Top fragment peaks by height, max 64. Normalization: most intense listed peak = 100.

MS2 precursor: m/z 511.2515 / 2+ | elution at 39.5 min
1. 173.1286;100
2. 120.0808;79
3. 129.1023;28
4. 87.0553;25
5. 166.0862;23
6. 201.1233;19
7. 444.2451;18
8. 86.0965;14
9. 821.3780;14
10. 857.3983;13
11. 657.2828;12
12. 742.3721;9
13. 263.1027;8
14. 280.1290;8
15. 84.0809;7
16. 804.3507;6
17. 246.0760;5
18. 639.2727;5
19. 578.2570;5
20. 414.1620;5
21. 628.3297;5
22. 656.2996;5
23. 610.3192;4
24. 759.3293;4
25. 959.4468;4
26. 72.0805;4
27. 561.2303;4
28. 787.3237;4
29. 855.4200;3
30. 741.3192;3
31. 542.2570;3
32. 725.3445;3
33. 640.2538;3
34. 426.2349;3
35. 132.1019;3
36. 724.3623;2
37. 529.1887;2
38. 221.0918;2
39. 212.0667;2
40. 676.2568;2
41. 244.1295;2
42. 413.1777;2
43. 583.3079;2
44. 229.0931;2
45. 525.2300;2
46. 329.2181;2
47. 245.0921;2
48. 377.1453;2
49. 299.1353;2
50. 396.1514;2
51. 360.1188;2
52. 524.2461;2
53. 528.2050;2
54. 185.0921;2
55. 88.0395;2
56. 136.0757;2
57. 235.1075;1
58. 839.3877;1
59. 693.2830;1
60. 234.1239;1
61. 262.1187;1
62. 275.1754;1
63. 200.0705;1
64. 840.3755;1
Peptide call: SLKDPSNNF, 0.99
Elemental formula: C44H68N12O16; Calculated mass: 1020.4876 Da; Error: +0.8 ppm; Share of listed intensity explained: 75%; Source protein: CASP8 and FADD-like apoptosis regulator (CFLAR, O15519); Taxon: Homo sapiens; Order not shown by the fragments: S1-L2, P5-S6
Peak annotations:
166.0862 → y1 +F
280.1290 → y2 +N
578.2570 → y5 +PSN
693.2830 → y6 +D
821.3780 → y7 +K
201.1233 → b2 +SL
329.2181 → b3 +K
444.2451 → b4 +D
628.3297 → b6 +PS
742.3721 → b7 +N
262.1187 → y2-H2O
263.1027 → y2-NH3
377.1453 → y3-NH3
561.2303 → y5-NH3
676.2568 → y6-NH3
804.3507 → y7-NH3
426.2349 → b4-H2O
610.3192 → b6-H2O
724.3623 → b7-H2O
725.3445 → b7-NH3
839.3877 → b8-NH3
173.1286 → a2
185.0921 → internal-PS
229.0931 → internal-NN
244.1295 → internal-KD
299.1353 → internal-PSN
413.1777 → internal-PSNN
414.1620 → internal-DPSN
84.0809 → imm. K-NH3
86.0965 → imm. L/I
87.0553 → imm. N
88.0395 → imm. D
120.0808 → imm. F

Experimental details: The study's record names Homo sapiens and Human immunodeficiency virus 1. Sample details: strain: CD4.221-C*12:02; material: B lymphoblastoid cells; treatment: HIV-1 NL4-3 PolV472A infection; genotype: virus Pol V472A mutant; time: 3 days post infection; extract: HLA class I peptides (W6/32 immunoprecipitation); fraction: odd fraction pool. Which protease was used? None; the peptides were measured undigested. The mass spectrometer was Q Exactive HF.